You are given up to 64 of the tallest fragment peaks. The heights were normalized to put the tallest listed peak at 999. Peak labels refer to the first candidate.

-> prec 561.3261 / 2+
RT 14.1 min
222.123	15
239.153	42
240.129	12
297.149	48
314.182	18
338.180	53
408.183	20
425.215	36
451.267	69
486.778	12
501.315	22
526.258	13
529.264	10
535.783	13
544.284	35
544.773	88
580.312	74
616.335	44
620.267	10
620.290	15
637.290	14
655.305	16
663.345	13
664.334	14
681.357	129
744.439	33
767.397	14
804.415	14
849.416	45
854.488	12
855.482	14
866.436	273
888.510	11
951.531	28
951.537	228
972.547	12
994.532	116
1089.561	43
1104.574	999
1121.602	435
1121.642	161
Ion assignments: 854.49 [y(9)], 951.54 [y(10) +P], 888.51 [b(10)], 1121.64 [precursor]
Suggested sequence: AVPPRPGAAASK
How sure: probable
PTMs: none | Precursor error: +2.1 ppm | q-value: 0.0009 | Source protein: 3-demethoxyubiquinol 3-hydroxylase (coq7, A0A0H3C8N7) | Species: Caulobacter vibrioides
Further peaks fit a co-eluting peptide: QKGQTEIYR/2 at m/z 561.80, with 314.18 [b(3)], 338.18 [y(2)], 451.27 [y(3)], 580.31 [y(4)], 681.36 [y(5)], 866.44 [y(7)], 994.53 [y(8)]

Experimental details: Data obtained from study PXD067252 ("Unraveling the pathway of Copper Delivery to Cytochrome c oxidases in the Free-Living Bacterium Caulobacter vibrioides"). Source organism: Caulobacter vibrioides NA1000. Sample details: strain: NA1000; material: whole cells. Enzyme: trypsin. Data acquired on timsTOF Pro.